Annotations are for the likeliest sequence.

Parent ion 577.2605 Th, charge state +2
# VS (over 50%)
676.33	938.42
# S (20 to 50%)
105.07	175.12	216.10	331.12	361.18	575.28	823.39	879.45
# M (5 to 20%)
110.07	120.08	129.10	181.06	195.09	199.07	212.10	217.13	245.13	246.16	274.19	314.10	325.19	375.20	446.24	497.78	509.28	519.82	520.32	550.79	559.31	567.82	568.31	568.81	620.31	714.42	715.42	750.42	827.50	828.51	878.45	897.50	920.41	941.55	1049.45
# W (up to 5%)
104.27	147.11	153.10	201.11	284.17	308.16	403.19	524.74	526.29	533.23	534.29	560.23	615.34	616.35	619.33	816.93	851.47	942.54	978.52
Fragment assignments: 175.12 -> y1 +R, 246.16 -> y2 +A, 375.20 -> y3 +E, 446.24 -> y4 +A, 575.28 -> y5 +E, 676.33 -> y6 +T, 823.39 -> y7 +F, 938.42 -> y8 +D, 216.10 -> b2 +SQ, 331.12 -> b3 +D, 403.19 -> y7-18^2+, 920.41 -> y8-18, 1049.45 -> y9-17, 524.74 -> y9-18^2+, 199.07 -> b2-17, 314.10 -> b3-17, 120.08 -> immonium F
Best candidate: SQDFTEAEAR 99%
Modifications: none; Chemical formula: C47H72N14O20; Monoisotopic mass: 1152.5047 Da; Precursor mass error: +1.5 ppm; Share of listed intensity explained: 47%; Cleavages seen: 8 of 9; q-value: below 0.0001; Protein's organism: Akkermansia muciniphila; Precursor neutral mass: 1152.506 Da
Probable second peptide in the scan: NPLIVEGKGPK, 2+, precursor 576.34. Ions: 147.11 -> y1, 212.10 -> b2, 325.19 -> b3, 615.34 -> y6, 714.42 -> y7, 827.50 -> y8

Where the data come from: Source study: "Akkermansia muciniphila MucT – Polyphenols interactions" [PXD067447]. The material is from Akkermansia muciniphila ATCC BAA-835. Sample conditions: strain: MucT (ATCC BAA-835); material: cells; medium: basal medium; treatment: vehicle control; time: 12 h. The peptides result from digestion with trypsin. MS2 spectra: HCD, acquired on Orbitrap Exploris 480.